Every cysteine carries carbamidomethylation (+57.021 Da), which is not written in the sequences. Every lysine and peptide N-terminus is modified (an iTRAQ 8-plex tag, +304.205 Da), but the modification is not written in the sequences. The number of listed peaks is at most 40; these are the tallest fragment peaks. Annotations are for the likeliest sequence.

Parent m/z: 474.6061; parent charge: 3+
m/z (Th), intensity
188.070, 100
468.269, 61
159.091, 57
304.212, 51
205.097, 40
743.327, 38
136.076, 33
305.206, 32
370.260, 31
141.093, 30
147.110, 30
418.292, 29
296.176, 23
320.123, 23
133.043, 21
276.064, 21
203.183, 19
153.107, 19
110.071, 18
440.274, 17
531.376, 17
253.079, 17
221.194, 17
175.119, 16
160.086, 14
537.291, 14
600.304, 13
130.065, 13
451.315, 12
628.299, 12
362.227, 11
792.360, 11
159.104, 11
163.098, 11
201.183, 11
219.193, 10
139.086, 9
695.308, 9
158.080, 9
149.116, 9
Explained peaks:
175.119  y1+ +R
695.308  y6+
792.360  y7+ +P
418.292  b1+ +I
531.376  b2+ +L
136.076  Y immonium
Ranking:
* ILVPGDYANR [leaning, 75%]
* anything else [doubtful, 25%]
Observed mass: 1420.796 Da

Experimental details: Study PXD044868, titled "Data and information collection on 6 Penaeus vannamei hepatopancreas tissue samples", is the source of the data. Sampled organism(s): Penaeus vannamei. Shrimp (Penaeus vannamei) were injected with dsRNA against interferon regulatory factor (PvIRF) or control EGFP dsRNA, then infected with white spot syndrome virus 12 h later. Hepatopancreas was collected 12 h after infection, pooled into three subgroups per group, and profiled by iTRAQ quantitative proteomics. Conditions of this sample: material: hepatopancreas; treatment: white spot syndrome virus infection; time: 12 h post infection. Protein digestion was performed with trypsin. Instrument of acquisition: Q Exactive HF.